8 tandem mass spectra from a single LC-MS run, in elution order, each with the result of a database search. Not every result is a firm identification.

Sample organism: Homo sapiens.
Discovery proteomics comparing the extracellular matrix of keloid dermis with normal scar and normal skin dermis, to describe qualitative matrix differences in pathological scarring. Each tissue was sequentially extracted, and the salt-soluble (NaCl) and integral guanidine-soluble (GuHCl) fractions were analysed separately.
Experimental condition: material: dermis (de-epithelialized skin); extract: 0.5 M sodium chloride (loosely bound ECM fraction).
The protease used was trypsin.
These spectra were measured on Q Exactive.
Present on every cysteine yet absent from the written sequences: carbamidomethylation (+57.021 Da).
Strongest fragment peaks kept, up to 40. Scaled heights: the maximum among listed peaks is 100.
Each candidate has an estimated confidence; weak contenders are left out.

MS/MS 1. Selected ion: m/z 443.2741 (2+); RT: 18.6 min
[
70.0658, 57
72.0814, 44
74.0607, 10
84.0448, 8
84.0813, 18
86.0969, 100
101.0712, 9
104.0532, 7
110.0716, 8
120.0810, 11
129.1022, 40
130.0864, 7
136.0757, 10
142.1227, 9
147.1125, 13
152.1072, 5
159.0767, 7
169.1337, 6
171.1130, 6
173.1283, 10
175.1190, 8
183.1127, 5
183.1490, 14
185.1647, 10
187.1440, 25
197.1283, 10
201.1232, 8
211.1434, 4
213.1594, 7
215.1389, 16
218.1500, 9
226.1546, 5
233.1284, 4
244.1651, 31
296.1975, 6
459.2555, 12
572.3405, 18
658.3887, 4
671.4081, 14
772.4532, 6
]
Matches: unidentified

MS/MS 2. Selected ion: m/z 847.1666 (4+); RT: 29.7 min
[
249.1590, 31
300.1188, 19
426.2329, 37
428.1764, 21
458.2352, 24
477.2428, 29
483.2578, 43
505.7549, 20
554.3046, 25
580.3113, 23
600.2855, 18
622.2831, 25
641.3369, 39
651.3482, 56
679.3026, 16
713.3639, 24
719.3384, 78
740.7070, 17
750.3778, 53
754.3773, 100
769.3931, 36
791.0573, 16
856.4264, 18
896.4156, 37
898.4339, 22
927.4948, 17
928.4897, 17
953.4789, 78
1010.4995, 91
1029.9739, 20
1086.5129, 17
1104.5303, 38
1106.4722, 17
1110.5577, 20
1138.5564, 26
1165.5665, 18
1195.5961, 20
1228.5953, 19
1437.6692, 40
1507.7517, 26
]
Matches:
1. GIKGHRGFSGLQGP(ox)P(ox)GP(ox)P(ox)GSP(ox)GEQGPSGASGPAGPR	outside chance, 20%
2. GIKGH(ox)RGFSGLQGP(ox)P(ox)GPP(ox)GSP(ox)GEQGPSGASGPAGPR	outside chance, 10%
3. another sequence or form	favoured, 70%
These differ only in where the modification sits.
Assignments for the first candidate:
| m/z | ion |
|---|---|
| 300.1188 | internal-P(ox)GE |
| 428.1764 | internal-P(ox)GEQ |
| 477.2428 | y11++ |
| 505.7549 | y12++ |
| 554.3046 | y6 |
| 641.3369 | y7 |
| 719.3384 | y16++ |
| 769.3931 | y9 |
| 856.4264 | y10 |
| 953.4789 | y11 |
| 1010.4995 | y12 |
| 1138.5564 | y13 |
| 1437.6692 | y16 |

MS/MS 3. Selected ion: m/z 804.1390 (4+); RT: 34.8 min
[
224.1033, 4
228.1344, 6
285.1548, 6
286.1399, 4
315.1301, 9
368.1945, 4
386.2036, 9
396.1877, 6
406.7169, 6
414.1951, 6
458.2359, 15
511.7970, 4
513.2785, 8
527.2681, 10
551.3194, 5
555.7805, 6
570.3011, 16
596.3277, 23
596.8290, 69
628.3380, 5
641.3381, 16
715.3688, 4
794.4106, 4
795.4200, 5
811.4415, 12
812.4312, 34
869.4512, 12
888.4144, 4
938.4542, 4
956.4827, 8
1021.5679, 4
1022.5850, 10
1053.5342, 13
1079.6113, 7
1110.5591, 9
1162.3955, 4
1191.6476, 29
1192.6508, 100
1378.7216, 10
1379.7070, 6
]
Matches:
1. GP(ox)SGPP(ox)GPDGNKGEP(ox)GVVGAVGTAGPSGPSGLPGER	outside chance, 15%
2. GPSGPP(ox)GP(ox)DGNKGEP(ox)GVVGAVGTAGPSGPSGLPGER	outside chance, 10%
3. another sequence or form	favoured, 75%
These differ only in where the modification sits.
Assignments for the first candidate:
| m/z | ion |
|---|---|
| 228.1344 | internal-VGA |
| 285.1548 | internal-GAVG |
| 315.1301 | b4 |
| 406.7169 | y8++ |
| 458.2359 | y4 |
| 527.2681 | y11++ |
| 555.7805 | y12++ |
| 628.3380 | y6 |
| 715.3688 | y7 |
| 794.4106 | y8-H2O |
| 812.4312 | y8 |
| 869.4512 | y9 |
| 888.4144 | b20++ |
| 938.4542 | y10-H2O |
| 956.4827 | y10 |
| 1053.5342 | y11 |
| 1110.5591 | y12 |

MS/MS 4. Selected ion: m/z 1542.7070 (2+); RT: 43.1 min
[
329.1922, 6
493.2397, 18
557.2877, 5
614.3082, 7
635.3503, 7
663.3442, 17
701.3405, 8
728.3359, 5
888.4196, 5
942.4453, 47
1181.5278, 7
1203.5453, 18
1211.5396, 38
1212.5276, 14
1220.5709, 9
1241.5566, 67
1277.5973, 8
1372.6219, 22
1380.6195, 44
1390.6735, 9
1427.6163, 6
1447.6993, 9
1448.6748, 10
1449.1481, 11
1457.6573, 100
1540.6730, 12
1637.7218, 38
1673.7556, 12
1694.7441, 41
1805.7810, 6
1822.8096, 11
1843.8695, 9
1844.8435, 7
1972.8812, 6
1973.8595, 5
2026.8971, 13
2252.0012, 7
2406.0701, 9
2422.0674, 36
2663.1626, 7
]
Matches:
1. GLPGPP(ox)GAP(ox)GPQGFQGPP(ox)GEP(ox)GEP(ox)GASGPMGPR	uncertain, 45%
2. GLP(ox)GPPGAP(ox)GPQGFQGPP(ox)GEP(ox)GEP(ox)GASGPMGPR	outside chance, 30%
3. another sequence or form	outside chance, 25%
These differ only in where the modification sits.
Assignments for the first candidate:
| m/z | ion |
|---|---|
| 329.1922 | y3 |
| 493.2397 | internal-PGPP(ox)GA |
| 557.2877 | y5 |
| 614.3082 | y6 |
| 635.3503 | a8 |
| 663.3442 | b8 |
| 701.3405 | y7 |
| 942.4453 | y10 |
| 1211.5396 | y25++ |
| 1241.5566 | y13 |
| 1380.6195 | y29++ |
| 1390.6735 | b15 |
| 1427.6163 | y15 |
| 1447.6993 | b16 |
| 1449.1481 | y31-NH3++ |
| 1457.6573 | y31++ |
| 1540.6730 | y16 |
| 1637.7218 | y17 |
| 1694.7441 | y18 |
| 1805.7810 | y19-NH3 |
| 1822.8096 | y19 |
| 1843.8695 | b20 |
| 2026.8971 | y21 |
| 2252.0012 | y23 |
| 2422.0674 | y25 |
| 2663.1626 | y28 |

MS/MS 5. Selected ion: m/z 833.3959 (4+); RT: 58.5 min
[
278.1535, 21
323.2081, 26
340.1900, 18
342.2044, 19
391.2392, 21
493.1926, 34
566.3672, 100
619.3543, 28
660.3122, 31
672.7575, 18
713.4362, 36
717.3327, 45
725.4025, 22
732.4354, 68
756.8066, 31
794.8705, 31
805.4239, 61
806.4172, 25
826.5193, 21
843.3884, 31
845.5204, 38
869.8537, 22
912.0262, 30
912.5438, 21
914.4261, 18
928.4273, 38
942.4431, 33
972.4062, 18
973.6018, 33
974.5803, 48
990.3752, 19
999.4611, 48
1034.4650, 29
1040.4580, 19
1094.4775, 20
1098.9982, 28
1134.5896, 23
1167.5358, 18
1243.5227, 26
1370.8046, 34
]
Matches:
1. GYRGPEGPQGPP(ox)GHQGPP(ox)GPDECEILDIIMK	outside chance, 35%
2. another sequence or form	favoured, 65%
Assignments:
| m/z | ion |
|---|---|
| 278.1535 | y2 |
| 342.2044 | internal-ILD |
| 391.2392 | y3 |
| 619.3543 | y5 |
| 660.3122 | b6 |
| 717.3327 | b7 |
| 732.4354 | y6 |
| 794.8705 | b16++ |
| 843.3884 | b17++ |
| 845.5204 | y7 |
| 928.4273 | b19++ |
| 942.4431 | b9 |
| 999.4611 | b10 |
| 1034.4650 | b21++ |
| 1098.9982 | b22++ |
| 1134.5896 | y9 |
| 1243.5227 | b24++ |

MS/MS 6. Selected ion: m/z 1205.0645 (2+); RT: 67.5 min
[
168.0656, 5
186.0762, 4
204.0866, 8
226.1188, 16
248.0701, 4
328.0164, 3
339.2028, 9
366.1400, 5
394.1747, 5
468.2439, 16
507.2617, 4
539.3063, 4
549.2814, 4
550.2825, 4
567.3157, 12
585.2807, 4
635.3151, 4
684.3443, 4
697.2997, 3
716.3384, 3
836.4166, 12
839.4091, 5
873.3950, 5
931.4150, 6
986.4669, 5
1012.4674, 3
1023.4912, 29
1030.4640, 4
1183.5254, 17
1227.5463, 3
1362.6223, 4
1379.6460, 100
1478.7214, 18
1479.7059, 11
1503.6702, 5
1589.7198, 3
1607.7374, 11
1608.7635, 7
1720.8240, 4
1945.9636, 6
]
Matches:
1. N(deam)VSCPQLEVPVCPSGFQLSCK picked at isotope +2	uncertain, 60%
2. NVSCPQLEVPVCPSGFQLSCK picked at isotope +3	outside chance, 30%
Either deamidation, or the instrument picked a heavier isotope.
Assignments for the first candidate:
| m/z | ion |
|---|---|
| 226.1188 | internal-PQ |
| 248.0701 | internal-SC |
| 339.2028 | internal-PQL |
| 394.1747 | y3 |
| 468.2439 | internal-PQLE |
| 507.2617 | y4 |
| 567.3157 | internal-PQLEV |
| 635.3151 | y5 |
| 839.4091 | y7 |
| 1023.4912 | y9 |
| 1183.5254 | y10 |
| 1362.6223 | y12-NH3 |
| 1379.6460 | y12 |
| 1478.7214 | y13 |
| 1589.7198 | y14-H2O |
| 1607.7374 | y14 |
| 1720.8240 | y15 |
| 1945.9636 | y17 |

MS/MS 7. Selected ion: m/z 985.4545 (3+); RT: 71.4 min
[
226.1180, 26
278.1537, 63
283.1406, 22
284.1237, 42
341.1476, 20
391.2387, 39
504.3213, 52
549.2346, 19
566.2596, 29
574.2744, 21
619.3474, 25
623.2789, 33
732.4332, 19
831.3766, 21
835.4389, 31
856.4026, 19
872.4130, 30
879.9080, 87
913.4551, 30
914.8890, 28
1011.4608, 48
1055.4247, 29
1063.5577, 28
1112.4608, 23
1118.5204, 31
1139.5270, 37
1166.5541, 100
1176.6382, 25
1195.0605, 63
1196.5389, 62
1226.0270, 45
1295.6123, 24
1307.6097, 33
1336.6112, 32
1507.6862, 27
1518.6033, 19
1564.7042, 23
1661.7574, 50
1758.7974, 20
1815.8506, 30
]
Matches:
1. GPEGPQGPPGHQGPP(ox)GP(ox)DECEILDIIMK	outside chance, 35%
2. GPEGPQGPPGHQGP(ox)P(ox)GPDECEILDIIMK	outside chance, 5%
3. another sequence or form	uncertain, 60%
These differ only in where the modification sits.
Assignments for the first candidate:
| m/z | ion |
|---|---|
| 226.1180 | internal-PQ |
| 278.1537 | y2 |
| 283.1406 | internal-GPQ |
| 284.1237 | b3 |
| 341.1476 | b4 |
| 391.2387 | y3 |
| 504.3213 | y4 |
| 549.2346 | b6-NH3 |
| 566.2596 | b6 |
| 574.2744 | internal-PPGHQG |
| 619.3474 | y5 |
| 623.2789 | b7 |
| 732.4332 | y6 |
| 831.3766 | y14++ |
| 856.4026 | b10-H2O |
| 879.9080 | y15++ |
| 1011.4608 | b11 |
| 1055.4247 | b21++ |
| 1139.5270 | b12 |
| 1166.5541 | y21++ |
| 1195.0605 | y22++ |
| 1196.5389 | b13 |
| 1226.0270 | b24++ |
| 1307.6097 | y24++ |
| 1661.7574 | y14 |
| 1758.7974 | y15 |
| 1815.8506 | y16 |

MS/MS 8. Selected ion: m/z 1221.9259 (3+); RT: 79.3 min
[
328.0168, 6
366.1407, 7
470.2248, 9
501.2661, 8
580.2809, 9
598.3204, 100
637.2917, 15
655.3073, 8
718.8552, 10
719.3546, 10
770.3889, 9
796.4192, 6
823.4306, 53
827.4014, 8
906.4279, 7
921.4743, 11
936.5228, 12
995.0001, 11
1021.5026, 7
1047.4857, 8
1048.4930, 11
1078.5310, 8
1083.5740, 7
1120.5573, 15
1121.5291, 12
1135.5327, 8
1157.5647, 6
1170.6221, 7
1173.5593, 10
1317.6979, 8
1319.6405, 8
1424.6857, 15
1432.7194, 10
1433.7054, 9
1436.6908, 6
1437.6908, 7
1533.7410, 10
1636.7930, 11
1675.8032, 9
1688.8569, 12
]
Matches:
1. TGDAGPVGPPGPP(ox)GPPGPPGPPSAGFDFSFLPQPPQEK	outside chance, 15%
2. TGDAGPVGPPGPPGPP(ox)GPPGPPSAGFDFSFLPQPPQEK	outside chance, 15%
3. another sequence or form	favoured, 70%
These differ only in where the modification sits.
Assignments for the first candidate:
| m/z | ion |
|---|---|
| 501.2661 | y4 |
| 580.2809 | b7-H2O |
| 598.3204 | y5 |
| 637.2917 | b8-H2O |
| 655.3073 | b8 |
| 823.4306 | y7 |
| 906.4279 | b11 |
| 936.5228 | y8 |
| 995.0001 | y18++ |
| 1083.5740 | y9 |
| 1120.5573 | y21++ |
| 1170.6221 | y10 |
| 1173.5593 | b14 |
| 1317.6979 | y11 |
| 1424.6857 | b17 |
| 1432.7194 | y12 |
| 1533.7410 | y31++ |
| 1636.7930 | y14 |
| 1675.8032 | b20 |